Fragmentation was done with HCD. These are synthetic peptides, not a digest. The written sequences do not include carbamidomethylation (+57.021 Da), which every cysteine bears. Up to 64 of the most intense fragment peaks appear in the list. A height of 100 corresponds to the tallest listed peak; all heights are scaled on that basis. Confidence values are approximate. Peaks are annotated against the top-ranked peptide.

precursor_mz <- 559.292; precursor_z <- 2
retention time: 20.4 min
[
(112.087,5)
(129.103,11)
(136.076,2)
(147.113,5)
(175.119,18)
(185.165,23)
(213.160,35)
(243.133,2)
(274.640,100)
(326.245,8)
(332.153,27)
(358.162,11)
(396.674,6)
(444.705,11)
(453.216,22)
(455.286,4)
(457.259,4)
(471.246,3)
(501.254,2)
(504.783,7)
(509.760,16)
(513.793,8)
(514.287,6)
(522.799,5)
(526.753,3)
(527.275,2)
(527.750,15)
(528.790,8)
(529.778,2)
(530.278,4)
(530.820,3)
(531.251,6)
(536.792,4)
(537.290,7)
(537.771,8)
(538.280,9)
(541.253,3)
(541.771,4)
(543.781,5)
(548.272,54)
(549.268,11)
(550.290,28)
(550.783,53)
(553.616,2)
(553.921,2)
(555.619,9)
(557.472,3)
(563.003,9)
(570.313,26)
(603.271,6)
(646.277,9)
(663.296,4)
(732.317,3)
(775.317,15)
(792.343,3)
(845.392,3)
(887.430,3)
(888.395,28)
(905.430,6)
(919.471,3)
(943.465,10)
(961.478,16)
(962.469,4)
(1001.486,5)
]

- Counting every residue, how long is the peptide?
  It contains 9 residues.

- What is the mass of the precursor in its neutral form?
  Mass (neutral) 1116.569 Da, computed as (m/z − 1.00728) × 2.

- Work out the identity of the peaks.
  R-NH3 immonium 112.087
y1 175.119
a2 185.165
b2 213.160
int LE 243.133
y4^2 274.640
b3 326.245
y5^2 332.153
int LED 358.162
y6^2 396.674
y7-NH3^2 444.705
y7^2 453.216
b4 455.286
int LLED 471.246
y8^2 509.760
y4-NH3 531.251
y4 548.272
parent-H2O^2 550.290
parent-NH3^2 550.783
b5 570.313
y5-NH3 646.277
y5 663.296
y6-NH3 775.317
y6 792.343
y7-NH3 888.395
y7 905.430
b8 943.465
y8-NH3 1001.486

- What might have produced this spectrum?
  VLLEDGCRR (prob. 0.99)

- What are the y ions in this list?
  y1, y4, y5, y6, y7 and y8.

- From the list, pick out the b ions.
  b2, b3, b4, b5 and b8.

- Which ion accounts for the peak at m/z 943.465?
  At m/z 943.465: b8, corresponding to the first 8 residues (VLLEDGCR), charge 1+.